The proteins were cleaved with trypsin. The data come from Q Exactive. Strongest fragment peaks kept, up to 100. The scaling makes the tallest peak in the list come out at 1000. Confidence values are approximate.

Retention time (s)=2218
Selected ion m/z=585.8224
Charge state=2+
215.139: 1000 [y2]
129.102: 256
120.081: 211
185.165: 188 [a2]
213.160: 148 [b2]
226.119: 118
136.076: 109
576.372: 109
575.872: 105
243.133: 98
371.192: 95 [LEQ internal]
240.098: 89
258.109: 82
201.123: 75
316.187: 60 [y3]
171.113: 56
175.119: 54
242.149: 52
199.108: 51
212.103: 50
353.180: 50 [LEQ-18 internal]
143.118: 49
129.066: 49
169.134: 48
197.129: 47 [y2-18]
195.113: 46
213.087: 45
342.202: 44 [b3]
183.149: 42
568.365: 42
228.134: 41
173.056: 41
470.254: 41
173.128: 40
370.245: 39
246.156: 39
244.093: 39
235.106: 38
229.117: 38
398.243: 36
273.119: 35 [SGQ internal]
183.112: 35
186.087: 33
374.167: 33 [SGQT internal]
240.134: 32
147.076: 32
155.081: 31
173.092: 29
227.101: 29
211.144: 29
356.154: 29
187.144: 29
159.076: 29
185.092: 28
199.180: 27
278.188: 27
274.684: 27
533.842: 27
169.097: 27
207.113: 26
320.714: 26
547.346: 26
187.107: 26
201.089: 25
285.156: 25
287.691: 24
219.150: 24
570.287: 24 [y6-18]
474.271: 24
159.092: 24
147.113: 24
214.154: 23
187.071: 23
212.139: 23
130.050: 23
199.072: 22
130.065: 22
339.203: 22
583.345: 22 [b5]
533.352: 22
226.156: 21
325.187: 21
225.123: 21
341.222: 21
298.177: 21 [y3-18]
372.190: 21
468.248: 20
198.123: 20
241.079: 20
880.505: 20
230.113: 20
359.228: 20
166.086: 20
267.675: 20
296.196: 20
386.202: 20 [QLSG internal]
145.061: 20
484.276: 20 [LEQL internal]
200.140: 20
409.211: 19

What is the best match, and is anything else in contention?
* VLEQLSGQTPV - secure

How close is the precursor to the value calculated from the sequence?
The error is +0.9 ppm relative to the theoretical m/z of 585.8219.